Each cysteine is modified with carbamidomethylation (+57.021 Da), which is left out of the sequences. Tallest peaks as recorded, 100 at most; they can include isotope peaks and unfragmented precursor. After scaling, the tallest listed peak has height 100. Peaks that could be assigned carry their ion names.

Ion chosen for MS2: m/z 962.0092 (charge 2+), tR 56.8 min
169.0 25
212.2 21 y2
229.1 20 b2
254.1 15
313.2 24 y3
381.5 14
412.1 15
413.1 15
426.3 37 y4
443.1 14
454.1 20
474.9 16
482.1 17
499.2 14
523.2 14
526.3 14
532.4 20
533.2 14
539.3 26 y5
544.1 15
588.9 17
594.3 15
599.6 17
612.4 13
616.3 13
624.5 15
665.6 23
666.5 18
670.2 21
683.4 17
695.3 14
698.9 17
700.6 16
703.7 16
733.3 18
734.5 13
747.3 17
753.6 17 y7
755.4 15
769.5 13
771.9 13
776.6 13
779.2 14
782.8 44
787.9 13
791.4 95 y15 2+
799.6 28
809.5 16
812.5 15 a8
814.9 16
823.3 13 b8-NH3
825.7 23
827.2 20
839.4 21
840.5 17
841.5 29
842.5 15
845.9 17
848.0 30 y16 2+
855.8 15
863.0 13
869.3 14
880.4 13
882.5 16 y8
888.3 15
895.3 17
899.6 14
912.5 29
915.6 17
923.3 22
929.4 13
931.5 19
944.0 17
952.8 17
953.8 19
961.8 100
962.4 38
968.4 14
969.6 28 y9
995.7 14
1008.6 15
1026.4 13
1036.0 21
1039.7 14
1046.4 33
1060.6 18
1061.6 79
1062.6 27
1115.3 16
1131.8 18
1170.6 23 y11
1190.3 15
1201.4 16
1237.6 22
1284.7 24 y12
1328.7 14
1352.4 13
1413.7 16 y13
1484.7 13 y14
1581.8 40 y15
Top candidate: IDLPAENSNSETIIITGK[Label:13C(6)15N(2)]
ID confidence: 99%
Modifications: a heavy SILAC label on K18
Chemical formula: C76[13C]6H139N19[15N]2O31
Calculated monoisotopic mass: 1922.0088 Da
Mass error: -2.6 ppm
Explained intensity: 22%
Bond coverage: 13 of 17
Taxon: Homo sapiens
Measured neutral mass: 1922.004 Da
Residues the ladder does not order: I1-D2, S8-N9, T12-I13, G17-K18

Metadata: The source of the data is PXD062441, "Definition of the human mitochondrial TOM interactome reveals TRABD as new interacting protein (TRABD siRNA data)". organism=Homo sapiens. Conditions of this sample: strain: HEK293 Flp-In T-REx; material: whole cell lysate; medium: SILAC DMEM high glucose with 10% dialyzed FBS; time: 72 h after siRNA transfection; silac mix: TRABD siRNA versus non-targeting siRNA. The enzyme used for digestion was trypsin. Instrument = Orbitrap Ascend; fragmentation = HCD. Expect fragment mass errors of up to 0.5 m/z.